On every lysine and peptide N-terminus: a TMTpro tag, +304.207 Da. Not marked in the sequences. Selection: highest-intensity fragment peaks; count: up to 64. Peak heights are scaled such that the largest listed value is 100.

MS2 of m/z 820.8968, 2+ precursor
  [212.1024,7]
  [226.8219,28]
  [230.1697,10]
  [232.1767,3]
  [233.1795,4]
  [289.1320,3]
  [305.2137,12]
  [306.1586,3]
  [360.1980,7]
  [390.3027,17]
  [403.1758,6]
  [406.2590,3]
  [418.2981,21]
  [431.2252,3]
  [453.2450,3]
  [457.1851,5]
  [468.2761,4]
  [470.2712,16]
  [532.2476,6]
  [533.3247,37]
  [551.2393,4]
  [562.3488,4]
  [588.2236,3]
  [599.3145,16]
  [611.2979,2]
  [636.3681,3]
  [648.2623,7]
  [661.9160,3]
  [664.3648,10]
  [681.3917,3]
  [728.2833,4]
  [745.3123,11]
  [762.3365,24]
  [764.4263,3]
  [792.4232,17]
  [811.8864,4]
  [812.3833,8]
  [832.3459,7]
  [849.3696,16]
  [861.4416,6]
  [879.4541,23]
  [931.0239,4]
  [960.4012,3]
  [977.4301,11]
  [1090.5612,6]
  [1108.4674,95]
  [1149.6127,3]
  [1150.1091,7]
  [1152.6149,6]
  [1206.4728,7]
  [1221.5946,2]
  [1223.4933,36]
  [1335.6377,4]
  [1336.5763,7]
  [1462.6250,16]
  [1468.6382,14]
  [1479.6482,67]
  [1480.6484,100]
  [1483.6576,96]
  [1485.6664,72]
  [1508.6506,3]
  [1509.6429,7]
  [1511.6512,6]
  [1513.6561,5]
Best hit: IDMQSPNMNMR - 0.99
Mods: only the fixed ones | Monoisotopic mass: 1639.7805 Da | Bond coverage: 8 of 10 | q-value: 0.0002 | Taxon: Bdellovibrio bacteriovorus | Order not fixed by the main ion series: P6-N7, M10-R11
Labelled peaks:
int(PN) 212.1024
y2-NH3 289.1320
whole tag 305.2137
y2 306.1586
a1 390.3027
y3-NH3 403.1758
b1 418.2981
int(PNMN) 457.1851
b2 533.3247
y4 551.2393
int(PNMNM) 588.2236
a3 636.3681
y5-NH3 648.2623
b3 664.3648
y6-NH3 745.3123
y6 762.3365
a4 764.4263
b4 792.4232
prec-H2O++ 811.8864
prec-NH3++ 812.3833
y7-NH3 832.3459
y7 849.3696
b5-H2O 861.4416
b5 879.4541
y8-NH3 960.4012
y8 977.4301
y9 1108.4674
y10-NH3 1206.4728
b8 1221.5946
y10 1223.4933
b9 1335.6377

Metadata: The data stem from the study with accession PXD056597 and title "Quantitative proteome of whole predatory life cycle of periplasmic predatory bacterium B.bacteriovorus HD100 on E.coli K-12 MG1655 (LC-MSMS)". The sample was prepared from Bdellovibrio bacteriovorus HD100. Recorded for this sample: strain: HD100 and K-12 MG1655; material: cell pellet; genotype: wild type; medium: Ca/HEPES buffer. Proteins were cut into peptides with trypsin. Acquisition instrument: Orbitrap Fusion Lumos.